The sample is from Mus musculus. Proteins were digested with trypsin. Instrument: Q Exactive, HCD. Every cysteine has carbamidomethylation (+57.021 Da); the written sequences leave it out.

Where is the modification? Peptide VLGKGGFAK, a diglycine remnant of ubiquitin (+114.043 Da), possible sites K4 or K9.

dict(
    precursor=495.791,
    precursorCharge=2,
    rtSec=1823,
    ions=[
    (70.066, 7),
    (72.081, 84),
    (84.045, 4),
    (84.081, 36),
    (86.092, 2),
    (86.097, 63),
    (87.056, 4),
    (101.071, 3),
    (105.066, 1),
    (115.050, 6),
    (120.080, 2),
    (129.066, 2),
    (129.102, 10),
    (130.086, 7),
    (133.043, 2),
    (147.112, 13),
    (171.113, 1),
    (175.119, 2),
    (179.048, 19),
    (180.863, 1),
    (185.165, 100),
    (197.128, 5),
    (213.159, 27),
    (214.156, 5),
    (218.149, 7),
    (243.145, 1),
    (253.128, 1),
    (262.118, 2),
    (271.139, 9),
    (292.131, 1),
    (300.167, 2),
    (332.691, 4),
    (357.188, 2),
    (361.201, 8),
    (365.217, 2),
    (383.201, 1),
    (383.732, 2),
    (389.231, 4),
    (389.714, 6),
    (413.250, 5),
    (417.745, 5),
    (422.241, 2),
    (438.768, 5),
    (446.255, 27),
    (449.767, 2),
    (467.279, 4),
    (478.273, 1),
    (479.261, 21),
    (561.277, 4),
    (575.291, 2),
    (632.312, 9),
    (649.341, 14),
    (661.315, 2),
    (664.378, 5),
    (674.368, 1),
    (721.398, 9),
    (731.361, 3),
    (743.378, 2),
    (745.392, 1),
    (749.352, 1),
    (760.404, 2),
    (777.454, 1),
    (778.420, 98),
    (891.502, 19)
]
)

y1 at 147.112, y2 at 218.149 and y4 at 422.241 can be explained by K4 but not by K9. The site turns out to be K4: VLGK[+114.0429]GGFAK.

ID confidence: 99%
Fragment annotation:
y1 147.112
y2 218.149
y3 365.217
y4 422.241
y5 479.261
y6 721.398
y6²⁺ 361.201
y7 778.420
y7²⁺ 389.714
y8 891.502
y8²⁺ 446.255
b2 213.159
y1-H2O 129.102
y1-NH3 130.086
a2 185.165
int GG-CO 87.056
int GG 115.050
int LG 171.113
int GGF 262.118
int GK[+114.0429] 300.167
int GK[+114.0429]G 357.188
int LGK[+114.0429] 413.250
imm. V 72.081
imm. K-NH3 84.081
imm. L/I 86.097
imm. F 120.080